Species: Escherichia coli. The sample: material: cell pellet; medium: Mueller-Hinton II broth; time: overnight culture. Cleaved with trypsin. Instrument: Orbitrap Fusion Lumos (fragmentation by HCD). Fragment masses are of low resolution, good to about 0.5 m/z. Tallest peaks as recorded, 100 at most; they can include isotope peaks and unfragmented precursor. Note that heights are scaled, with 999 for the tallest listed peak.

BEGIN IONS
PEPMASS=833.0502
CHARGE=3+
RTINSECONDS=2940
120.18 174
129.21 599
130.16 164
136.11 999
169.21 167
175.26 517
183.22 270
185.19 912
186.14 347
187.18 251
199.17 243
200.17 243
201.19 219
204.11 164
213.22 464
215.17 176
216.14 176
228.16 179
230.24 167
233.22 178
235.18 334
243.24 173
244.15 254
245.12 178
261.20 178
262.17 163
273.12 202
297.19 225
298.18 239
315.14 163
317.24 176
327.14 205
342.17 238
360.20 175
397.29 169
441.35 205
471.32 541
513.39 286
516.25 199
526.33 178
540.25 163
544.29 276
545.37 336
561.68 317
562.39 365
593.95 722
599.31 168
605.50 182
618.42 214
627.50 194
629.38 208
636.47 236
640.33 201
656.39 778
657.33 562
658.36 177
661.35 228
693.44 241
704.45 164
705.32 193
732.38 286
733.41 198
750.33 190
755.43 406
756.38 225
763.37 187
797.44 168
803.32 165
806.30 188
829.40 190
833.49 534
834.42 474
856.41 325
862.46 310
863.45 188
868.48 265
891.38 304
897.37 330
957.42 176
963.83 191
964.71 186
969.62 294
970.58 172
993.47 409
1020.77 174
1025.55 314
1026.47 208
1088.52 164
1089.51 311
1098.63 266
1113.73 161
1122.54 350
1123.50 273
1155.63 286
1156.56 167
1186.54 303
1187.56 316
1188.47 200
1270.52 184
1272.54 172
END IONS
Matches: {"W[+3.9949]ESHIYAGYTVPPYYDSM[+15.9949]IGK": "75%"}
Measured neutral mass: 2496.129 Da
Explained peaks:
129.21: y1-H2O
136.11: Y immonium
204.11: y2
317.24: y3
544.29: b4
545.37: y9^2
593.95: y10^2
656.39: b11^2
829.40: y7
891.38: b7
1089.51: y9
1186.54: y10